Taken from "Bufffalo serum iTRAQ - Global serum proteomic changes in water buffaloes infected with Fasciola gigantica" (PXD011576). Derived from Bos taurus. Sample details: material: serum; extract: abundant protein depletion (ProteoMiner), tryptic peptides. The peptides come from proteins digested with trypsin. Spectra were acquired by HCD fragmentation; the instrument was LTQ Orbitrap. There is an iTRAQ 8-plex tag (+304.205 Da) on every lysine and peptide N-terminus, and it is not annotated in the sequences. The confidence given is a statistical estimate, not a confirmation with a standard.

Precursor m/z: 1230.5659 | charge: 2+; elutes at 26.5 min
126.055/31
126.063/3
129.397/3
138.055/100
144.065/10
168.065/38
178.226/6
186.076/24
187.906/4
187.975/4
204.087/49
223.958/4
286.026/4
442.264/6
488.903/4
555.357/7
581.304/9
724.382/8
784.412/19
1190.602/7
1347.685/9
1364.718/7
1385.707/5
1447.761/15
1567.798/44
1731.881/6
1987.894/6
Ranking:
1) HLN[Glycan:HexNAc3Hex3]DTFSAR: 0.90
Modifications: an N-glycan of composition HexNAc3Hex3 on N3; Monoisotopic mass: 2459.1117 Da; Mass error: +2.3 ppm; Matched intensity: 74%; Backbone bonds with an ion: 4 of 8; Observed mass: 2459.117 Da
Matched peaks: ox HexNAc fragment (138.055), ox HexNAc (204.087), Y1 (1567.798), ox HexNAc-2H2O (168.065), ox HexNAc-H2O (186.076), b4 (784.412), ox HexNAc fragment (144.065), y5 (581.304), Y0 (1364.718), b2 (555.357), b8 (1190.602), b1 (442.264)